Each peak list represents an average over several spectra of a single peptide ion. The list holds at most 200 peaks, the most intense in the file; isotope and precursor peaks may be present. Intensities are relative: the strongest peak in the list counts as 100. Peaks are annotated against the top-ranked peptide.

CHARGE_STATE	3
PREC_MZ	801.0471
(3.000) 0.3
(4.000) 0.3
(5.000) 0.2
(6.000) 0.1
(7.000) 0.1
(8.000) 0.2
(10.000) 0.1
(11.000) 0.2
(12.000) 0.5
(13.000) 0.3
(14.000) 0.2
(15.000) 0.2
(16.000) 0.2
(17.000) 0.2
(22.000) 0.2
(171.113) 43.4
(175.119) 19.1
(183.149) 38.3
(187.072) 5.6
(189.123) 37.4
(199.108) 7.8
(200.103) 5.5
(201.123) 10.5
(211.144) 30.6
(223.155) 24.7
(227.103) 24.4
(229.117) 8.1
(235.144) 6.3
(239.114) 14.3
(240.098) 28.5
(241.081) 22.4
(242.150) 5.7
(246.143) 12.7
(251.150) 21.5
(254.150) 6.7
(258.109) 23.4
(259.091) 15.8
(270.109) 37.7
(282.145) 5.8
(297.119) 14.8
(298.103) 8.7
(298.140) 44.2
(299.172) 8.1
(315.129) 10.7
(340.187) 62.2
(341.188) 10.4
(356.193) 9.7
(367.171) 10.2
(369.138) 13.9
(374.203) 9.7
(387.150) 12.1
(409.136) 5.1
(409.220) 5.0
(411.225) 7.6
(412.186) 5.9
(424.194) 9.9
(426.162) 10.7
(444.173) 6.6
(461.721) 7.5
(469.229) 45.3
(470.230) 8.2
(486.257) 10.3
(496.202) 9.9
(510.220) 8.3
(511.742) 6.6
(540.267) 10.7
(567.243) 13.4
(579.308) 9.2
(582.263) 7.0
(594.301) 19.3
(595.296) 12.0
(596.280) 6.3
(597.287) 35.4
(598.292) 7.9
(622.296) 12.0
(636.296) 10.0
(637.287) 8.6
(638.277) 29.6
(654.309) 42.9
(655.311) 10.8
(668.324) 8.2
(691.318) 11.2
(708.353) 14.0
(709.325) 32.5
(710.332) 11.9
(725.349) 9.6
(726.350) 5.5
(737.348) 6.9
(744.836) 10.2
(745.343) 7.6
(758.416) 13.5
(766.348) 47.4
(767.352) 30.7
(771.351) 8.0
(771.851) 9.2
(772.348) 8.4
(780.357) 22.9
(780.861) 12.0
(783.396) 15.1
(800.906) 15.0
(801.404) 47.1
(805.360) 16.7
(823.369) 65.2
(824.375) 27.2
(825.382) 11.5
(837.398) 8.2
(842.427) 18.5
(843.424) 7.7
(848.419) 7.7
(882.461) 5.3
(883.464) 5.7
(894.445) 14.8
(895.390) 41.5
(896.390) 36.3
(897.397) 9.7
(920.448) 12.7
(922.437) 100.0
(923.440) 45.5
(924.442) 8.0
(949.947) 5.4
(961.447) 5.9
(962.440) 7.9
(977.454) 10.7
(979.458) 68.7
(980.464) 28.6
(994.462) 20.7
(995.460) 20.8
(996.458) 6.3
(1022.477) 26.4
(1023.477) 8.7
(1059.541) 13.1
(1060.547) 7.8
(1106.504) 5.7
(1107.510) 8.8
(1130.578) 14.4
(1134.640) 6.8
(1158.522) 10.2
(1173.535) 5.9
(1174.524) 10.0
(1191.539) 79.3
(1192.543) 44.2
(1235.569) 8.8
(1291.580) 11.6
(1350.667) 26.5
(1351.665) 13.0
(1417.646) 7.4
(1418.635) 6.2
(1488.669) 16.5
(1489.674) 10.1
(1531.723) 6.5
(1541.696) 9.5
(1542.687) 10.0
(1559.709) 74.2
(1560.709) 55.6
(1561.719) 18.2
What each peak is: y2 at 189.123 | y3 at 246.143 | y4 at 374.203 | y8 at 842.427 | b2 at 239.114 | b4 at 367.171 | b5 at 424.194 | b7 at 622.296 | b8 at 709.325 | b9 at 823.369 | b9++ at 412.186 | b10 at 922.437 | b10++ at 461.721 | b11 at 979.458 | b13 at 1191.539 | b16 at 1488.669 | b16++ at 744.836 | b17 at 1559.709 | b17++ at 780.357 | b20++ at 949.947 | y2-H2O at 171.113 | y4-H2O at 356.193 | b8-H2O at 691.318 | b9-H2O at 805.360 | b11-H2O at 961.447 | b11-NH3 at 962.440 | b13-H2O at 1173.535 | b17-H2O at 1541.696 | b17-NH3 at 1542.687 | b17-H2O++ at 771.351 | b17-NH3++ at 771.851 | a7 at 594.301 | a10 at 894.445 | a17 at 1531.723 | int. VGP at 254.150 | int. GPD at 270.109 | int. EQG-H2O at 297.119 | int. PEA at 298.140 | int. QGL at 299.172 | int. EQG at 315.129 | int. PIE at 340.187 | int. EEQ-H2O at 369.138 | int. EEQ at 387.150 | int. APIE at 411.225 | int. EEQG at 444.173 | int. PIEE at 469.229 | int. PDPEA at 510.220 | int. PEAAPI at 579.308 | int. PIEEQ at 597.287 | int. PIEEQG at 654.309 | int. PIE M+1 at 341.188 | int. PIEE M+1 at 470.230 | a7 M+1 at 595.296 | int. PIEEQ M+1 at 598.292 | int. PIEEQG M+1 at 655.311 | b8 M+1 at 710.332 | b16++ M+1 at 745.343 | b17-NH3++ M+1 at 772.348 | b17++ M+1 at 780.861 | b9 M+1 at 824.375 | b9 M+2 at 825.382 | y8 M+1 at 843.424 | b10 M+1 at 923.440 | b10 M+2 at 924.442 | b11 M+1 at 980.464 | b13 M+1 at 1192.543 | b16 M+1 at 1489.674 | b17 M+1 at 1560.709 | b17 M+2 at 1561.719
Ranking:
1. THGAGPTSNVGPDPEAAPIEEQGLG [0.99]
Molecular formula: C101H157N29O39; Theoretical neutral mass: 2400.1193 Da; Matched intensity: 59%; Protein match: Catalase-peroxidase (katG, P13029); Position in protein: 272-296; Order taken from the database: T1-H2, G3-A4, P6-T7, P12-D13, P14-A16, P18-E20, L24-G25

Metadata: The sample material stems from Escherichia coli. These are HCD spectra.